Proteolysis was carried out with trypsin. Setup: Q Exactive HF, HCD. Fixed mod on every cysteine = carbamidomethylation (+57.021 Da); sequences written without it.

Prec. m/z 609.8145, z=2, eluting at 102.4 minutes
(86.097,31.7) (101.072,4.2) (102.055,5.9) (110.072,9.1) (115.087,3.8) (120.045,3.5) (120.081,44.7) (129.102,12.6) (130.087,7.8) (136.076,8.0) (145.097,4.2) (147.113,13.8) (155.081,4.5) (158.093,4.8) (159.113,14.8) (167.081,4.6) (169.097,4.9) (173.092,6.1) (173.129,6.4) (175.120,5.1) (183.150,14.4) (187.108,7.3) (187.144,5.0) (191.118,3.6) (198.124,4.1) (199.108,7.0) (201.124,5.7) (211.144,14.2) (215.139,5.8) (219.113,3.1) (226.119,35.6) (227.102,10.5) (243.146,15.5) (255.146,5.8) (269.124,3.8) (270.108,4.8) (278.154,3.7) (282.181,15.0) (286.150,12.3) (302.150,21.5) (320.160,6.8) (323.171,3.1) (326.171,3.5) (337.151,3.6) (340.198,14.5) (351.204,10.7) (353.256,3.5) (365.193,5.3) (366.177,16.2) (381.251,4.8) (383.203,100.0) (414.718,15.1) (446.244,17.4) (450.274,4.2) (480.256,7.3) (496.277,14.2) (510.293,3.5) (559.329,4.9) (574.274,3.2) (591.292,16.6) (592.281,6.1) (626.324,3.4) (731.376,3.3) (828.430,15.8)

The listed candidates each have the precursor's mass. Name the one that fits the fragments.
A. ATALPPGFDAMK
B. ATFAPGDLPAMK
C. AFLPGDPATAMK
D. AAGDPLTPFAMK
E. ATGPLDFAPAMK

B, peptide ATFAPGDLPAMK.

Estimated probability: 0.99
Fragment annotation:
147.113 y1
278.154 y2
446.244 y4
559.329 y5
731.376 y7
828.430 y8
414.718 y8 2+
173.092 b2
320.160 b3
129.102 y1-H2O
130.087 y1-NH3
155.081 b2-H2O
302.150 b3-H2O
145.097 a2
226.119 int(APG)
270.108 int(PGD)
282.181 int(LPA)
326.171 int(DLP)
86.097 immonium L/I
120.081 immonium F